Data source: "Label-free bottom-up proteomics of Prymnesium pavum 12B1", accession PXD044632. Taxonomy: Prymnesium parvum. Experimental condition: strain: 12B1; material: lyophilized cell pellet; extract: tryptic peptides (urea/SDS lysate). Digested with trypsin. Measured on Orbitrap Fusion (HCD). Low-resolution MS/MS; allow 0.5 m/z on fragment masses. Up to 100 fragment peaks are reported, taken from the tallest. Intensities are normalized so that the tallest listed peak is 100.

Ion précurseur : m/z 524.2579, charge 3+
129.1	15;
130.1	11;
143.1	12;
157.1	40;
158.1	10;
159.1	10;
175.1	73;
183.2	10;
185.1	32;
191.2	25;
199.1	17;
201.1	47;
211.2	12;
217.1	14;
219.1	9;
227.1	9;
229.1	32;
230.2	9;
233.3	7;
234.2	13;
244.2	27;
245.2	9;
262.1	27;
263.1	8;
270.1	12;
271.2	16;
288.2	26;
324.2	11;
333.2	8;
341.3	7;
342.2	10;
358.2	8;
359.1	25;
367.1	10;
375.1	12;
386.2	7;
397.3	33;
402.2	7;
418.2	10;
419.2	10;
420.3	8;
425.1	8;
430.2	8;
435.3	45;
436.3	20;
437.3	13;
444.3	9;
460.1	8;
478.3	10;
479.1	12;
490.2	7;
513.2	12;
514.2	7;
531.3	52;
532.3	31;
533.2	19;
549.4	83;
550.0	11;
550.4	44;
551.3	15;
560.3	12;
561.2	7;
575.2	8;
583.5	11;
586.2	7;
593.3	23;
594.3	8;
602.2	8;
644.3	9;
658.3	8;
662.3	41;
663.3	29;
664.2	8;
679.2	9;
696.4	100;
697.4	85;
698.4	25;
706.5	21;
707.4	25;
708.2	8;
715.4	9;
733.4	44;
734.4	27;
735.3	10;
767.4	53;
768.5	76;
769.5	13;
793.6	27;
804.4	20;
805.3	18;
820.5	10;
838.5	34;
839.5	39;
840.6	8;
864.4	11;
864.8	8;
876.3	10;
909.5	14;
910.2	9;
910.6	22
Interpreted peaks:
157.1	y1-H2O
175.1	y1
227.1	b2-NH3
244.2	b2
271.2	y2-NH3
288.2	y2
342.2	b3-NH3
359.1	b3
367.1	b7++
418.2	y3-NH3
435.3	y3
460.1	b4
513.2	b5-H2O
531.3	b5
549.4	y4
644.3	b6-H2O
662.3	b6
696.4	y5
715.4	b7-H2O
733.4	b7
734.4	b7 13C
767.4	y6
804.4	b8
838.5	y7
909.5	y8
ID: DKDTAMAAAFNFLR (confidence 0.99)
PTMs: none | Mass error: -5.8 ppm | Explained intensity: 39% | Protein's organism: Prymnesium parvum | Order not fixed by the main ion series: D1-K2